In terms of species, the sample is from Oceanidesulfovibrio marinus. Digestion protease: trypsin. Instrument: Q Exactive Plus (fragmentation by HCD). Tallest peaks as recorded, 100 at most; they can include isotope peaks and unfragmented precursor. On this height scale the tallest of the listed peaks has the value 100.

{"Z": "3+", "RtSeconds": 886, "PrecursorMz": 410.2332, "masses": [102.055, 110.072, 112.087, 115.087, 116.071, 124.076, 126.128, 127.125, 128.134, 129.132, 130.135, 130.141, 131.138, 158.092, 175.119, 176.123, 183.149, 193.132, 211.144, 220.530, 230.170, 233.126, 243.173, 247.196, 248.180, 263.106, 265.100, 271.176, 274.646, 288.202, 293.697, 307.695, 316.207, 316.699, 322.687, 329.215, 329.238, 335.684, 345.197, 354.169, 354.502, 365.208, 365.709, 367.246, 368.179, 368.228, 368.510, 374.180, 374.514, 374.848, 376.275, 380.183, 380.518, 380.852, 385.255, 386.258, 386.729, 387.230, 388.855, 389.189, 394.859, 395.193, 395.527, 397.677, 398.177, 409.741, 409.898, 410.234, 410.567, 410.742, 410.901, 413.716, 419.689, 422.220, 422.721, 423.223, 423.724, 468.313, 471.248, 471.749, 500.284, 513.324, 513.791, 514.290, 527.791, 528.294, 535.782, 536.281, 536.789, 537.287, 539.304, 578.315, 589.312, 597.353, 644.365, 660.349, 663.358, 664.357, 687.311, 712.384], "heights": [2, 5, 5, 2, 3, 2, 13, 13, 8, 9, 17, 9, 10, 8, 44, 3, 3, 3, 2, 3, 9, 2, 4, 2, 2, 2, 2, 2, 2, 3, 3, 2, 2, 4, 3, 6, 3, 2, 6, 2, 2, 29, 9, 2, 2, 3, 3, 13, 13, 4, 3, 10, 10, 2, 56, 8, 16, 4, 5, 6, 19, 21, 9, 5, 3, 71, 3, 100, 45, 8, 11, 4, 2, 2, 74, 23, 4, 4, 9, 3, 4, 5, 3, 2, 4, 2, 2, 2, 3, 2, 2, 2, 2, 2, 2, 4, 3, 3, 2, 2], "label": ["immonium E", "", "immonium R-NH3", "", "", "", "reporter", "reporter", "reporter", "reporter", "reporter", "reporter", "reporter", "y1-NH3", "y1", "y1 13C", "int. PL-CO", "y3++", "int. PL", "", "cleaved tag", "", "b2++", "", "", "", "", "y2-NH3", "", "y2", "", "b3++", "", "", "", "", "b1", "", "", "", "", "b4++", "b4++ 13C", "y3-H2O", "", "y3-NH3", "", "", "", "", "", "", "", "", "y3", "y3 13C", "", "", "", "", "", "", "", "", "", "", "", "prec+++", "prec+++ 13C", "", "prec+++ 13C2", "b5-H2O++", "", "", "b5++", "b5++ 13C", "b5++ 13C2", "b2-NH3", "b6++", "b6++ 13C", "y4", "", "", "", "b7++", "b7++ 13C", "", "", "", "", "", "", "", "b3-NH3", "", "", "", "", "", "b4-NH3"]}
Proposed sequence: [+229.1629]-VREDDPLR
Estimated confidence: very high, 99%
Molecular formula: C49[13C]4H90N15[15N]O17
Error: +0.3 ppm
Matched intensity: 63%
From protein: DNA-binding protein (DQK91_05105, A0A6P1ZNZ9)
Protein's organism: Oceanidesulfovibrio marinus
Neutral mass: 1227.678 Da